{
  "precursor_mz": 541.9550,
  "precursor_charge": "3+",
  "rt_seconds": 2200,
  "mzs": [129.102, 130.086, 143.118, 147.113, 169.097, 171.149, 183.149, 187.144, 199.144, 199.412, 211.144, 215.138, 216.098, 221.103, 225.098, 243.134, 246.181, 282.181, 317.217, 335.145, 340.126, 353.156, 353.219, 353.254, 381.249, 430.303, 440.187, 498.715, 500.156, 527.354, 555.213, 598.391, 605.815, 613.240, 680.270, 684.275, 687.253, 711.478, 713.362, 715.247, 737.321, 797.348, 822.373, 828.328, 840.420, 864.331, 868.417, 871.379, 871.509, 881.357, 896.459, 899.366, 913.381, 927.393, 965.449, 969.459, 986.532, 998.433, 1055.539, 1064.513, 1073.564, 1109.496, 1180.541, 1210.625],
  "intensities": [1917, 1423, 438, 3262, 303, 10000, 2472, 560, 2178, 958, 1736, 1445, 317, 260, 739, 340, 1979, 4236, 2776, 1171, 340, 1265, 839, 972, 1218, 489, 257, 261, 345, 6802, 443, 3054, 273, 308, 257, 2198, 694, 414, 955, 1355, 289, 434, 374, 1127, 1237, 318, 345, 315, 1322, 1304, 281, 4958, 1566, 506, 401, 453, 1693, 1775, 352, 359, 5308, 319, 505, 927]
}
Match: VVSQHSDC(+57.02)LAPIAVK
Probability correct: 99%
Elemental formula: C70H118N20O22S
Precursor error: -1.1 ppm
Matched intensity: 70%
Bonds covered: 12 of 14
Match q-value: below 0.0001
From protein: T-complex protein 1 subunit delta (G4VHD9)
Residues: 173-187
Taxon: Schistosoma mansoni
Measured neutral mass: 1622.843 Da
Ion assignments:
171.149  a2
527.354  y5
1073.564  y10
282.181  internal LAP
147.113  y1
598.391  y6
317.217  y3
183.149  internal PI-CO
199.144  b2
246.181  y2
129.102  y1-H2O
211.144  internal PI
986.532  y9
913.381  b8
130.086  y1-NH3
871.509  y8
353.156  internal SQH
381.249  internal PIAV
335.145  internal SQH-H2O
713.362  y13^2
1210.625  y11
353.219  internal APIA
225.098  internal HS
430.303  y4
711.478  y7
500.156  internal HSDC(+57.02)
340.126  internal HSD
216.098  internal SQ
169.097  internal AP
605.815  y11^2
440.187  internal SQHS

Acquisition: Organism of origin: Schistosoma mansoni. Peptides were produced with trypsin as the protease. The spectra were recorded on Q Exactive HF.